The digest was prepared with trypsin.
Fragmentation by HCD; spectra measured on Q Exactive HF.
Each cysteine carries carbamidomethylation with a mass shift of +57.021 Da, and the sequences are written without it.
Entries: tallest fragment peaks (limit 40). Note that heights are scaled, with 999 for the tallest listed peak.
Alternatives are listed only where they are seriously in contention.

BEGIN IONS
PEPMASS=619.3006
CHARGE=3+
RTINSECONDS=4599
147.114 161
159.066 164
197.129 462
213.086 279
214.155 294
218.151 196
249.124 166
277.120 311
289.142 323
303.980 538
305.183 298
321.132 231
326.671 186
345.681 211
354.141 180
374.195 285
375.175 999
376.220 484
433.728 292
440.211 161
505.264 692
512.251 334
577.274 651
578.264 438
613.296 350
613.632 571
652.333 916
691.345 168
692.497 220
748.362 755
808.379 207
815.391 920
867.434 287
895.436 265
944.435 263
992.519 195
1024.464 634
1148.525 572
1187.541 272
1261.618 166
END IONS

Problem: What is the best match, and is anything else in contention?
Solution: QLSEHLGFEYFEASAK (prob. 99%)

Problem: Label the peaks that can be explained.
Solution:
815.39 → y7
652.33 → y6
748.36 → b7-NH3
505.26 → y5
577.27 → b5-H2O
1024.46 → b9-NH3
1148.53 → y10
613.63 → parent-NH3+++
376.22 → y4
578.26 → b5-NH3
613.30 → parent-H2O+++
512.25 → b9-H2O++
289.14 → b5-H2O++
277.12 → FE internal
305.18 → y3
214.16 → a2
374.20 → b7-H2O++
1187.54 → b10-NH3
895.44 → b8-NH3
944.44 → y8
345.68 → b6-H2O++
218.15 → y2
326.67 → y6++
354.14 → SEH internal
691.35 → b6-NH3
1261.62 → y11
249.12 → FE-CO internal
440.21 → b4-H2O
147.11 → y1

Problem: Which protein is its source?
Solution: Ras-related protein Rab-3 (rab3ab, Q5RGB5), residues 152 to 167.

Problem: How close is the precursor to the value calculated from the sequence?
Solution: The computed m/z is 619.3002; the error is therefore +0.6 ppm.